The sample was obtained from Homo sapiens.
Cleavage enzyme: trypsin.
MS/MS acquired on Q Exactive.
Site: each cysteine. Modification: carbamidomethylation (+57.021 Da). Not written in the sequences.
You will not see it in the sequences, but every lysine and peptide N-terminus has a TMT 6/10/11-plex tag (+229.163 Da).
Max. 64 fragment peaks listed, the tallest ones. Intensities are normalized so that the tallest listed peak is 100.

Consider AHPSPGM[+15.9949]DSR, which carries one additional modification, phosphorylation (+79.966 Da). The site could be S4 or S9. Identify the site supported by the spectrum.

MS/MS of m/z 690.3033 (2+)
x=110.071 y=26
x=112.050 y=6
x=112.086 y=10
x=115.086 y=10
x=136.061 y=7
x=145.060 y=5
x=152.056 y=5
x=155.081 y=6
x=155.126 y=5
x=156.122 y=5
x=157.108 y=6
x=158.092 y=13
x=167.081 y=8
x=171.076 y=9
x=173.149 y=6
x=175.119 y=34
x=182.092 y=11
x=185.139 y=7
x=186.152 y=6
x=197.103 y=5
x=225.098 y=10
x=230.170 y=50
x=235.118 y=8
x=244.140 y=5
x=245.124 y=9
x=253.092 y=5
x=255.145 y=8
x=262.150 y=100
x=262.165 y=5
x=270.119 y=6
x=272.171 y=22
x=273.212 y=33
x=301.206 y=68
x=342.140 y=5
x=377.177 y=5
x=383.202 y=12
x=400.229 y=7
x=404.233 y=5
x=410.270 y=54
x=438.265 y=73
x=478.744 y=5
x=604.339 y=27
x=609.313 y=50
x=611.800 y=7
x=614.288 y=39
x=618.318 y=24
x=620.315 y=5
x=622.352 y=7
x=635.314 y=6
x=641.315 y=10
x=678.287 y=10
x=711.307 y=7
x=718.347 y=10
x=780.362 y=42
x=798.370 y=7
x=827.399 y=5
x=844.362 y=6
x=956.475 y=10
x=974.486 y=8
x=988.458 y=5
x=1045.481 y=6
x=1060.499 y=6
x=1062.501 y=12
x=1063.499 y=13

y2 at 262.150, y3 at 377.177 and y6 at 678.287 will fit S4 but will not fit S9. Localized to S4: AHPS[+79.9663]PGM[+15.9949]DSR.

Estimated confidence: almost certain, 99%
Identified fragments:
262.150	y2
438.265	b2
301.206	b1
410.270	a2
230.170	cleaved tag
614.288	y6-CH4SO
175.119	y1
273.212	a1
604.339	b4-H3PO4
110.071	H immonium
158.092	y1-NH3
112.086	R-NH3 immonium
678.287	y6
641.315	precursor-H3PO4++
245.124	y2-NH3
235.118	int. HP
844.362	y8-H3PO4
155.081	int. PG
157.108	y1-H2O
377.177	y3
244.140	y2-H2O